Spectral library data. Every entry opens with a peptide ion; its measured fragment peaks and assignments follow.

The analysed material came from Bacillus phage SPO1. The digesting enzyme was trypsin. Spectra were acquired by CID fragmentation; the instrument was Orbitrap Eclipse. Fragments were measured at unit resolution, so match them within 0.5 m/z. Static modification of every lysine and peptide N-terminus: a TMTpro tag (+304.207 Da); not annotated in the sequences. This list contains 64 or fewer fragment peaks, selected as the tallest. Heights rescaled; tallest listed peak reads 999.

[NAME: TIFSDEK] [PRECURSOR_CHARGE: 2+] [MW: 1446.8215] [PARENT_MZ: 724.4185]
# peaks
305.22; 48
323.19; 44
388.14; 80
406.21; 246 [b1]
451.13; 510 [y1]
452.11; 94 [y1 isotope]
495.37; 51
501.36; 84 [b2-H2O]
519.25; 140 [b2]
538.17; 412
543.68; 66
562.27; 68 [y2-H2O]
574.42; 56
579.67; 46
580.22; 434 [y2]
599.96; 72
632.04; 43
638.23; 45 [a3]
639.22; 64
658.02; 44
666.23; 218 [b3]
667.07; 54 [b3 isotope]
674.86; 219
678.19; 55 [y3-NH3]
679.71; 49
691.05; 137
692.15; 999
692.95; 48
694.81; 94
695.43; 44 [y3]
697.71; 68
702.16; 44
706.28; 417
715.37; 197 [p-H2O 2+]
778.61; 45
782.16; 189 [y4]
783.10; 43 [y4 isotope]
812.09; 62
849.86; 63
852.34; 97
861.01; 49
868.19; 574 [b5]
869.13; 64 [b5 isotope]
911.36; 74 [y5-H2O]
912.43; 56
929.22; 233 [y5]
996.94; 167
1005.07; 78
1006.97; 63
1042.27; 249 [y6]
1143.28; 84
1216.35; 91
1218.35; 131
1269.21; 49
1286.26; 138
1286.87; 59
1287.49; 426
1288.44; 213
1289.34; 152
1290.47; 394
1291.45; 323
1292.40; 528
1293.39; 464
1294.44; 109
$$$$
Match confidence: very high

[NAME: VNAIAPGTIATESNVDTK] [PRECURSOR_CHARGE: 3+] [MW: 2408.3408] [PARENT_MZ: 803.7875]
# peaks
348.15; 65
434.15; 41
451.17; 268 [y1]
452.05; 44 [y1 isotope]
477.61; 82
552.18; 101 [y2]
562.28; 110 [b9-H2O 2+]
606.73; 86 [b10 2+]
649.19; 121 [y3-H2O]
652.01; 35
657.11; 45 [b11 2+]
667.04; 354 [y3]
668.02; 71 [y3 isotope]
669.99; 28
679.03; 79
695.15; 70
702.16; 168 [b4]
703.31; 29 [b4 isotope]
712.82; 215 [b12-H2O 2+]
719.58; 36
728.62; 191
748.21; 28 [y4-H2O]
756.13; 38
762.05; 41
762.98; 29
763.98; 28
765.14; 74 [b13 2+]
766.09; 134 [y4]
767.50; 75
770.89; 31
771.95; 86
773.16; 415 [b5]
774.33; 92 [b5 isotope]
775.23; 29
776.37; 36
777.35; 32
782.60; 166
784.37; 38
785.63; 142
787.44; 105
791.80; 392
794.46; 31
818.71; 108 [y13 2+]
848.98; 35
852.24; 31 [b6-H2O]
854.49; 39 [y14 2+]
862.37; 54
867.12; 30
871.93; 999 [b15 2+]
873.35; 34
880.17; 104 [y5]
921.14; 32
929.17; 35
936.15; 47
950.27; 37 [y6-NH3]
954.16; 67
967.34; 159 [y6]
970.72; 75
979.94; 348 [b17 2+]
1018.17; 35
1085.24; 31
1141.42; 38 [b9]
1156.24; 44
1456.18; 53
$$$$
Match confidence: very high

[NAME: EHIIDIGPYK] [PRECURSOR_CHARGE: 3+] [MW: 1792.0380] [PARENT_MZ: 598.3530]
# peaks
233.11; 16
273.96; 38
286.02; 16
342.66; 87 [b3 2+]
356.23; 283 [y3 2+]
384.82; 118 [y4 2+]
399.17; 107 [b4 2+]
401.44; 31
403.01; 19
441.29; 90 [y5 2+]
451.19; 135 [y1]
452.19; 18 [y1 isotope]
456.66; 740 [b5 2+]
457.69; 18
499.25; 224 [y6 2+]
513.29; 452 [b6 2+]
517.02; 18
527.93; 27
529.49; 250
530.47; 34
532.67; 20
534.11; 17
536.88; 24
541.74; 999 [b7 2+]
555.10; 134 [y7 2+]
571.09; 45 [b2]
578.17; 16
592.18; 20
614.06; 38 [y2]
655.83; 18
657.42; 18
658.19; 34
671.70; 77
681.39; 70
683.32; 19
684.05; 57 [b3]
711.26; 534 [y3]
712.71; 17
767.01; 17
768.12; 501 [y4]
769.25; 83 [y4 isotope]
788.77; 15
792.33; 17
793.04; 24
793.89; 72
795.12; 65
797.25; 23 [b4]
802.20; 32
803.22; 33
824.11; 37
881.14; 42 [y5]
912.21; 55 [b5]
922.02; 37
922.78; 44
996.26; 26 [y6]
997.37; 19 [y6 isotope]
1025.29; 41 [b6]
1026.24; 22 [b6 isotope]
1035.07; 20
1038.11; 16
1039.46; 18
1041.16; 28
1082.25; 85 [b7]
1083.13; 36 [b7 isotope]
$$$$
Match confidence: very high

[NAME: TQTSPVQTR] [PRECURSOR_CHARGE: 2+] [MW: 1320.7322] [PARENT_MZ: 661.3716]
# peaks
230.10; 37
324.91; 25
343.83; 29
369.07; 25
378.12; 26 [a1]
387.12; 32
401.19; 22
404.03; 35 [y3]
406.08; 144 [b1]
534.07; 86 [b2]
573.93; 57
582.97; 57 [y5-NH3]
584.01; 31
597.42; 105
598.15; 32
600.08; 138 [y5]
601.09; 27 [y5 isotope]
617.31; 22
629.48; 999
630.24; 91
630.81; 29
635.05; 109 [b3]
639.06; 220
639.89; 78
643.12; 177
644.42; 39
646.14; 43
652.22; 237 [p-H2O 2+]
687.09; 69 [y6]
687.93; 35 [y6 isotope]
704.03; 78 [b4-H2O]
722.08; 262 [b4]
723.31; 32
724.93; 44
788.18; 136 [y7]
916.18; 249 [y8]
918.15; 194 [b6]
919.27; 48 [b6 isotope]
1017.00; 71
1046.15; 76 [b7]
1047.14; 44 [b7 isotope]
1089.10; 33
1090.21; 49
1092.21; 141
1093.39; 42
1102.15; 30
1146.13; 22
1147.35; 118 [b8]
1148.99; 33
1149.96; 40
1160.17; 126
1161.25; 480
1162.19; 280
1162.94; 100
1163.48; 118
1164.24; 269
1165.13; 422
1166.20; 546
1167.38; 763
1189.39; 25
1190.30; 24
1191.25; 30
1192.98; 25
1195.19; 26
$$$$
Match confidence: very high